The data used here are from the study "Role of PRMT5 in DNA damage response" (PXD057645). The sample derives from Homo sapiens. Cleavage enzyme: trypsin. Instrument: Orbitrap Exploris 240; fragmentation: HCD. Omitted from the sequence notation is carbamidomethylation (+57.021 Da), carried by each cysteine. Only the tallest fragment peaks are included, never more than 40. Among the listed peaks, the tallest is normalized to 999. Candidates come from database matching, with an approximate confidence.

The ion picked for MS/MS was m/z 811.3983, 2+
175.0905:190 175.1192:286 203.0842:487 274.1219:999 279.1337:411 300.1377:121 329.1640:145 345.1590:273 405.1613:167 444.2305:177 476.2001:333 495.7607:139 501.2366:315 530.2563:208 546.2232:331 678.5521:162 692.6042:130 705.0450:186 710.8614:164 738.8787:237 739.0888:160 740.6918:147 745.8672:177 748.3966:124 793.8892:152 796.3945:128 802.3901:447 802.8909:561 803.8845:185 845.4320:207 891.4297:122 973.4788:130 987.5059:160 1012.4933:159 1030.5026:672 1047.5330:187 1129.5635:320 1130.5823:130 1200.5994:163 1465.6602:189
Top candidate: MAAMAVGGAGGSRVSSGR, probability 99%
Modifications: none | Chemical formula: C63H112N24O22S2 | Mass error: -0.2 ppm | Bond coverage: 9 of 17 | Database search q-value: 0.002 | Source protein: Protein arginine N-methyltransferase 5 (PRMT5, O14744) | Protein positions: 1-18 | Species: Homo sapiens | Residues the ladder does not order: G8-G11, S12-G17
Fragment ions:
175.0905	a2
175.1192	y1
203.0842	b2
274.1219	b3
345.1590	internal-AAMA
405.1613	b4
476.2001	b5
495.7607	y11^2
745.8672	y17^2
748.3966	y7
802.3901	precursor-18^2
802.8909	precursor-17^2
845.4320	y9-17
973.4788	y11-17
1030.5026	y12-17
1047.5330	y12
1129.5635	y13-17
1200.5994	y14-17